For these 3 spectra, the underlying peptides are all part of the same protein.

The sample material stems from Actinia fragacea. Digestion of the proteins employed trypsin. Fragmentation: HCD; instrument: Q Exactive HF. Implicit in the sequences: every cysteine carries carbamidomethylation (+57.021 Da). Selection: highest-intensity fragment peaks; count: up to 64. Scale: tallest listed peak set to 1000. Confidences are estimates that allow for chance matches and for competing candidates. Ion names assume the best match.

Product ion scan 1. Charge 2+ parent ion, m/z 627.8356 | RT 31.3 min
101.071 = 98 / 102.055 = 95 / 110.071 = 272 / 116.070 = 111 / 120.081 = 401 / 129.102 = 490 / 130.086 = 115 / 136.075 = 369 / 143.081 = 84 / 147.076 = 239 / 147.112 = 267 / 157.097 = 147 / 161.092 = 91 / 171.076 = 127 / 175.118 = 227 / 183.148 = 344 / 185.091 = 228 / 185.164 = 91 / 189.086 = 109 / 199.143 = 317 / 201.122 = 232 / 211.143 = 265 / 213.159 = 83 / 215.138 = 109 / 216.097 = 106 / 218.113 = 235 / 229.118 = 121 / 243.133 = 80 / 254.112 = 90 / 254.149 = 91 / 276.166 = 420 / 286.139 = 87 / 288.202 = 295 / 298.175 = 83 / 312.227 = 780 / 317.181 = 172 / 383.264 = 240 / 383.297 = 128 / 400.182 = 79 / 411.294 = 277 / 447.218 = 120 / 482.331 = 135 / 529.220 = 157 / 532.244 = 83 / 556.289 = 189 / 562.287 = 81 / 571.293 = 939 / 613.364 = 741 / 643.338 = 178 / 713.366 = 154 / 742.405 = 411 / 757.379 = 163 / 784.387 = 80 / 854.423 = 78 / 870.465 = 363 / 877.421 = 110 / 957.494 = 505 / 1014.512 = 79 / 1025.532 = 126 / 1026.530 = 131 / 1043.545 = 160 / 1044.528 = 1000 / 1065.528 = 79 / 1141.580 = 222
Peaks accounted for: y9 1044.528, y10^2 571.293, y5 613.364, y8 957.494, y6 742.405, y7 870.465, a2 183.148, y2 288.202, b2 211.143, y1 175.118, y10 1141.580, int PSSQE 529.220, imm Q 101.071, imm E 102.055, b3 298.175, y10-H2O^2 562.287, int PSSQ 400.182
Proposed peptides:
1. LPSSQEPVELR [0.99]

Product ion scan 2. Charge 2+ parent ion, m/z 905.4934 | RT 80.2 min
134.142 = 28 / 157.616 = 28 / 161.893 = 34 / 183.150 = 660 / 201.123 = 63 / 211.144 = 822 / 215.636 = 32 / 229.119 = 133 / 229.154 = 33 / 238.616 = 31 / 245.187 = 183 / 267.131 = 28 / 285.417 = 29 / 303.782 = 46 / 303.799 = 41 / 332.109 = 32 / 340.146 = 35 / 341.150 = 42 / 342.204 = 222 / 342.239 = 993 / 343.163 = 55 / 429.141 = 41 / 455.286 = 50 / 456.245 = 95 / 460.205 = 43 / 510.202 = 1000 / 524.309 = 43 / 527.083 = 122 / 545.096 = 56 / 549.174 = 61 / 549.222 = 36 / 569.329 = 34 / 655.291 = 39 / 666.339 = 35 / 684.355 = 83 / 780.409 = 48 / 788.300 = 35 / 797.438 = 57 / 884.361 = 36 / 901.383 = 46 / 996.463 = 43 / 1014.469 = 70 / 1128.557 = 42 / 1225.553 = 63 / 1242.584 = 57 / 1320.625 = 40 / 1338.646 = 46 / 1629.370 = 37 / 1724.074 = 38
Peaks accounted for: y3 342.239, b3 342.204, y2 245.187, b2 229.119, int LLND 456.245, b6 684.355, b11-NH3 1225.553, a2 201.123, b7 797.438, b11 1242.584, int LND 343.163, b4 455.286, b7-NH3 780.409, b12-NH3 1338.646, b6-H2O 666.339, b5 569.329, int TDD 332.109
Proposed peptides:
1. DILLNDLNTDDIIPLL [0.99]

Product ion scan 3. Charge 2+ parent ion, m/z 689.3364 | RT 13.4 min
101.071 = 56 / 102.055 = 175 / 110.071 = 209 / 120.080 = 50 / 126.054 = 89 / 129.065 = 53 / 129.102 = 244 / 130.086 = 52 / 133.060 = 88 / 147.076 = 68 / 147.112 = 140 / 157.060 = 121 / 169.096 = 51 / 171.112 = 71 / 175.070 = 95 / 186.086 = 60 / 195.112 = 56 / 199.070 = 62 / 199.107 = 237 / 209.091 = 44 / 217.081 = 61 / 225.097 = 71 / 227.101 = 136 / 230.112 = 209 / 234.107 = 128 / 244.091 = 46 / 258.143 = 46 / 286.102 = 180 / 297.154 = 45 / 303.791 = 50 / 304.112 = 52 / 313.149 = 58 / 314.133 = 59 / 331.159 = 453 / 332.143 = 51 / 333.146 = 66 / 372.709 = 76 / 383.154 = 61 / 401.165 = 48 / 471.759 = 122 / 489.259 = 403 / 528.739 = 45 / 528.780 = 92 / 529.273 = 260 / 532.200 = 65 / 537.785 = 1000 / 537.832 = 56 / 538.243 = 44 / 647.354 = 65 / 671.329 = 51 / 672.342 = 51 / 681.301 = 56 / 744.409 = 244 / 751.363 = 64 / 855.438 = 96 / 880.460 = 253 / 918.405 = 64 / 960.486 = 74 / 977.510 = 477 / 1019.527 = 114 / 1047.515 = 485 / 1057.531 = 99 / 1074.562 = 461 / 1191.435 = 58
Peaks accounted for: y10^2 537.785, b10 1047.515, y9 977.510, y10 1074.562, y3 331.159, y9^2 489.259, y10-NH3^2 529.273, y8 880.460, int PT 199.107, b3-H2O 286.102, imm E 102.055, int EP 227.101, y2 234.107, b2-H2O 157.060, a10 1019.527, y10-NH3 1057.531, b2 175.070, y10-H2O^2 528.780, y1 133.060, y9-NH3 960.486, int PT-CO 171.112, a2 147.076, int PPRPAQ 647.354, b7 751.363, b4-H2O 383.154, y2-NH3 217.081, y3-NH3 314.133, y3-H2O 313.149, imm Q 101.071, int PP 195.112, b3 304.112, int PA 169.096, b4 401.165, int PAQ 297.154, int EP-H2O 209.091
Proposed peptides:
1. SSEPPPRPAQPTN [0.99]

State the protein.
Tight junction protein ZO-1-like isoform X1 (LOC116307187, A0A6P8J083, Actinia tenebrosa).